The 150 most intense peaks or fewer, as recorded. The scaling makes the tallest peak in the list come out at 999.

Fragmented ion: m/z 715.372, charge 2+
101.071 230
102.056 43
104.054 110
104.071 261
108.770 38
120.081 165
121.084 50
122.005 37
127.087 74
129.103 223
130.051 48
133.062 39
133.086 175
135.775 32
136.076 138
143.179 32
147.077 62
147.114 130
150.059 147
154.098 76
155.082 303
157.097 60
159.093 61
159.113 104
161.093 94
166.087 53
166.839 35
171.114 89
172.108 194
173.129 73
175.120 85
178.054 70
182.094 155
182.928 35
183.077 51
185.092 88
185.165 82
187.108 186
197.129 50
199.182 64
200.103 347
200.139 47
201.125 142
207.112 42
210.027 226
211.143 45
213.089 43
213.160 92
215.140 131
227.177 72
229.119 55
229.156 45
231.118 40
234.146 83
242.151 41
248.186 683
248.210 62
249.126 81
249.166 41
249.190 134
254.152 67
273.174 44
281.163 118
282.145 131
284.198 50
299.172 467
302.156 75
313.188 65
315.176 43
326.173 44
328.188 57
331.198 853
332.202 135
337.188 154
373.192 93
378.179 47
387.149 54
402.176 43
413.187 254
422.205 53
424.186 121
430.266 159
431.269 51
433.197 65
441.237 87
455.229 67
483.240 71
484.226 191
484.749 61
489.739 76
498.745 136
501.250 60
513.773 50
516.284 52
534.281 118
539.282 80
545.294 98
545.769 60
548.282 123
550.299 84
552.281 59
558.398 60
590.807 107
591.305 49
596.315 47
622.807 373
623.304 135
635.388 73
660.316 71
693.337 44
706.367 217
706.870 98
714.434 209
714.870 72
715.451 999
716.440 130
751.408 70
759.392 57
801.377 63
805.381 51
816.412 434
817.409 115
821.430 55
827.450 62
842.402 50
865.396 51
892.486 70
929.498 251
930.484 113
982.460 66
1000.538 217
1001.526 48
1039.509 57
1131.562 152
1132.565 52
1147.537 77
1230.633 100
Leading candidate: QAVMAIGVDDVPSK
Confidence: confident
Modified residues: none | Molecular formula: C61H104N16O21S | Calculated monoisotopic mass: 1428.7283 Da | Intensity explained: 41% | Bond coverage: 12 of 13 | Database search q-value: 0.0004 | Source protein: D-3-phosphoglycerate dehydrogenase (AXG93_1333s1150, A0A176WQX5) | Residues: 597-610 | Protein's organism: Marchantia polymorpha | Neutral mass: 1428.729 Da
Interpreted peaks: 101.071 [a1], 104.054 [imm. M], 129.103 [y1-H2O], 147.114 [y1], 157.097 [int GV], 171.114 [int AV], 172.108 [a2], 182.094 [b2-H2O], 183.077 [b2-NH3], 185.092 [int PS], 197.129 [int VP], 200.103 [b2], 231.118 [int VM], 234.146 [y2], 242.151 [int AIG], 281.163 [b3-H2O], 282.145 [b3-NH3], 299.172 [b3], 302.156 [int AVM], 313.188 [y3-H2O], 331.198 [y3], 332.202 [y3 M+1], 373.192 [int AVMA], 387.149 [int GVDD], 413.187 [b4-NH3], 430.266 [y4], 431.269 [y4 M+1], 483.240 [b5-H2O], 484.226 [b5-NH3], 501.250 [b5], 545.294 [y5], 596.315 [b6-H2O], 660.316 [y6], 706.367 [precursor-H2O^2], 706.870 [precursor-H2O^2 M+1], 759.392 [y7], 816.412 [y8], 817.409 [y8 M+1], 929.498 [y9], 982.460 [b10-H2O], 1000.538 [y10], 1131.562 [y11], 1132.565 [y11 M+1], 1230.633 [y12]

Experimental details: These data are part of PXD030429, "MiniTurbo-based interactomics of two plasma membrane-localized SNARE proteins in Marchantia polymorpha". This sample is of Marchantia polymorpha origin. The peptides come from proteins digested with trypsin. Acquisition details: instrument Q Exactive, fragmentation HCD.